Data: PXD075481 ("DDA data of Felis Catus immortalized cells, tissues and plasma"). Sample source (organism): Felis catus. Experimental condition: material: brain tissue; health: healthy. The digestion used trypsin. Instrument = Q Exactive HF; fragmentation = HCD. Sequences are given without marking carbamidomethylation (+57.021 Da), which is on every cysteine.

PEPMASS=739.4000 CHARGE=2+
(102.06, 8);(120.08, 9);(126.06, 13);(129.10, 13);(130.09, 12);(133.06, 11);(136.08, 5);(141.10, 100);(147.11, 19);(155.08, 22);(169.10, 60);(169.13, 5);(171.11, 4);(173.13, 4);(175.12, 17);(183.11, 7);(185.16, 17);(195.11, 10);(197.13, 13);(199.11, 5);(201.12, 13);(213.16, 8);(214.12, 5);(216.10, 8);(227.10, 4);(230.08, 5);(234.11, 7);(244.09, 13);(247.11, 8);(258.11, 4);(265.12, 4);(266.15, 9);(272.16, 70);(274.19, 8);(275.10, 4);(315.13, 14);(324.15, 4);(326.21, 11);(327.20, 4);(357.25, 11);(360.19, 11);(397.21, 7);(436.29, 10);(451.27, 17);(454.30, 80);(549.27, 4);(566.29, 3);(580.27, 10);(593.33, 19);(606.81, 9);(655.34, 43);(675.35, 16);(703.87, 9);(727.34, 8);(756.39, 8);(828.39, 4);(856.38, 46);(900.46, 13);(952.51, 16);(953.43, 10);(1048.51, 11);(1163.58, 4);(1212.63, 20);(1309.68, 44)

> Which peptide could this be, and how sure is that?
APPPEQQFEPPLK (90%)

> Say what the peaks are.
a2 141.10
y4 454.30
b2 169.10
y11 1309.68
y11^2 655.34
y10 1212.63
y1 147.11
y1-H2O 129.10
y1-NH3 130.09
y3 357.25
internal-PP 195.11
internal-PPEQQ 580.27
y4-H2O 436.29
y12^2 703.87
b3 266.15
y10^2 606.81
imm(F) 120.08
imm(E) 102.06
internal-PE-CO 199.11
internal-PPE 324.15
internal-PE 227.10
internal-PPPEQ 549.27
internal-EQ 258.11

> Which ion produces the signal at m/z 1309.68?
The peak at m/z 1309.68 comes from y11, that is, the last 11 residues (PPEQQFEPPLK), charge 1+.

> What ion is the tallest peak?
The annotation at m/z 141.10 is a2, which stands for the first 2 residues (AP), charge 1+, minus CO.

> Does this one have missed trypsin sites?
There are none.

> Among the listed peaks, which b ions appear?
b2 and b3.